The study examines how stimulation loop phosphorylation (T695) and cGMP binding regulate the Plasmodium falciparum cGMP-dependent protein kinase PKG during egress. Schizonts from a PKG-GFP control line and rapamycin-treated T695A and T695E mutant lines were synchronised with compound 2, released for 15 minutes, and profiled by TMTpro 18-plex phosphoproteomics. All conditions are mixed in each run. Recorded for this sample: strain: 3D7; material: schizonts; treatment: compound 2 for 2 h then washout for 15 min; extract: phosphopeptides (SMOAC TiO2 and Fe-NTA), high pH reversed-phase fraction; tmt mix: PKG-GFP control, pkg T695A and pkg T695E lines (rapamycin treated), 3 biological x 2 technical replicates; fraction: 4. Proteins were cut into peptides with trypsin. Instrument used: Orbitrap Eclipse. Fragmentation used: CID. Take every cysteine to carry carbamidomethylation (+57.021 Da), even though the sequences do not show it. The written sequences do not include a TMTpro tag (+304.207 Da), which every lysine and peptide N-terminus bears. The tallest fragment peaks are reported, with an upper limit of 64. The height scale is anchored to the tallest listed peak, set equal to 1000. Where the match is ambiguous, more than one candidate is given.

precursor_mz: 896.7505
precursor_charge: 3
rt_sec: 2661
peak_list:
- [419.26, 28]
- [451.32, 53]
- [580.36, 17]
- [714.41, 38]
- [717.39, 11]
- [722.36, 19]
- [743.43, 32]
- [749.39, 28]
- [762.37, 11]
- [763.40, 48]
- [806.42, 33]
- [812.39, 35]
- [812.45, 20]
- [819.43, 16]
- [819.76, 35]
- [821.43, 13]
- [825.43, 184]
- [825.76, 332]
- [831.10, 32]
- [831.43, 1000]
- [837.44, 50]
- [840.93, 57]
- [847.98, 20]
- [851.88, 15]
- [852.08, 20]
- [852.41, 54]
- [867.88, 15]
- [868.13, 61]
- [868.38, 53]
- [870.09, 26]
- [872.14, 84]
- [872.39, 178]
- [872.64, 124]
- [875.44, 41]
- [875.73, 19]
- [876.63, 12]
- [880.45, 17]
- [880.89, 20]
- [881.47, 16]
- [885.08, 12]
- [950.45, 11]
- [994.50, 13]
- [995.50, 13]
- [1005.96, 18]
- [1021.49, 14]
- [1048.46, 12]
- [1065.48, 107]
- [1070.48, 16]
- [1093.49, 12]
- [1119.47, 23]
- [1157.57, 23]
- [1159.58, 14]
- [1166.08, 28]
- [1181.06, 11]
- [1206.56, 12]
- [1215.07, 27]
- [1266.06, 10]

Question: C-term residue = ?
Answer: K = lysine.

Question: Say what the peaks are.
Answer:
419.26 b1
451.32 y1
580.36 y2
722.36 b4
743.43 y3
749.39 b8 2+
763.40 y7-H3PO4 2+
806.42 b9 2+
812.39 y7 2+
812.45 y4-H3PO4
840.93 b10-H3PO4 2+
950.45 b6
1005.96 b12-H3PO4 2+
1065.48 b7
1070.48 b13-H3PO4 2+
1093.49 y6-H3PO4
1119.47 b13 2+

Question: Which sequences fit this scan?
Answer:
1. NSSENNDKNS(ph)S(ph)YEK (99%)

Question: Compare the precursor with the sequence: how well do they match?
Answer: Against the calculated m/z of 896.7506, the error is -0.1 ppm.

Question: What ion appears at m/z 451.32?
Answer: m/z 451.32 corresponds to y1, i.e. the last residue (K), charge 1+.

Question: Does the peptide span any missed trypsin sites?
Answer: The sequence shows 1: after K8.

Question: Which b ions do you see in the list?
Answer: b1, b4, b6, b7, b8, b9 and b13.